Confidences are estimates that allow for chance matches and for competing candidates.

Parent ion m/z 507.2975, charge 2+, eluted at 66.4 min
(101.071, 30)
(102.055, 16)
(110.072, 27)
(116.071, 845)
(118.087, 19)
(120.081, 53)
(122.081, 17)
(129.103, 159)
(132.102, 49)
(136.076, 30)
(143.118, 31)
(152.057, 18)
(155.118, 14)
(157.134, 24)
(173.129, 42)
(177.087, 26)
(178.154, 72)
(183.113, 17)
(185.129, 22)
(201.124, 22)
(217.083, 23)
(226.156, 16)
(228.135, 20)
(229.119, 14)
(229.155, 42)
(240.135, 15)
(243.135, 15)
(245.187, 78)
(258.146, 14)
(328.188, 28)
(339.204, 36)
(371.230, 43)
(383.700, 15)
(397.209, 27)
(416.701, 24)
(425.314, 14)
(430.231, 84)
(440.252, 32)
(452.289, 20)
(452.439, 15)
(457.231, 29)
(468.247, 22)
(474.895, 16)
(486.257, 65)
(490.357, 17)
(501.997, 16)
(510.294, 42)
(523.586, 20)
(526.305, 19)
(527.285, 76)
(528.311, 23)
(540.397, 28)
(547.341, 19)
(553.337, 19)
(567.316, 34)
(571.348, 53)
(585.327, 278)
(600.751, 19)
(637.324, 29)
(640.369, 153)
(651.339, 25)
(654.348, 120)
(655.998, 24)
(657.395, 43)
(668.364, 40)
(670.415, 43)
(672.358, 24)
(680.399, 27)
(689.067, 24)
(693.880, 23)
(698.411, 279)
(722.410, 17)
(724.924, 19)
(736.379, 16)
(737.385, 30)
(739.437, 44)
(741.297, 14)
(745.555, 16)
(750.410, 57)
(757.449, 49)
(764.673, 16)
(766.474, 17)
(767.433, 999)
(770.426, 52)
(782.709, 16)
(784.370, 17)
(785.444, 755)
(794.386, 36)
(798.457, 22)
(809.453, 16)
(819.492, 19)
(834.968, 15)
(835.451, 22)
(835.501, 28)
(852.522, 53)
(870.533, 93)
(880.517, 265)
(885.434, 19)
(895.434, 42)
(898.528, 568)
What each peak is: 116.071 y1; 229.155 y2; 258.146 b2; 371.230 b3; 486.257 b4; 585.327 b5; 698.411 b6; 785.444 b7; 898.528 b8; 240.135 b2-H2O; 468.247 b4-H2O; 567.316 b5-H2O; 680.399 b6-H2O; 767.433 b7-H2O; 880.517 b8-H2O; 670.415 a6; 757.449 a7; 870.533 a8; 173.129 IS-CO internal; 183.113 IS-H2O internal; 201.124 IS internal; 229.119 ID internal; 243.135 EI internal; 328.188 IDV internal; 457.231 EIDV internal; 102.055 imm E
Potential peptides: {"KEIDVISIP": "99%"}
Precursor error: -0.0 ppm
Share of listed intensity explained: 65%
Cleavages seen: 7 of 8
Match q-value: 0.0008
Taxon: Homo sapiens
Neutral mass: 1012.580 Da

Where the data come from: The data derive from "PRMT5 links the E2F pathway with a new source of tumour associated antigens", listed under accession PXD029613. Species of origin: Homo sapiens. Digestion: none; peptides measured without protease treatment. The instrument in this experiment was Orbitrap Fusion Lumos.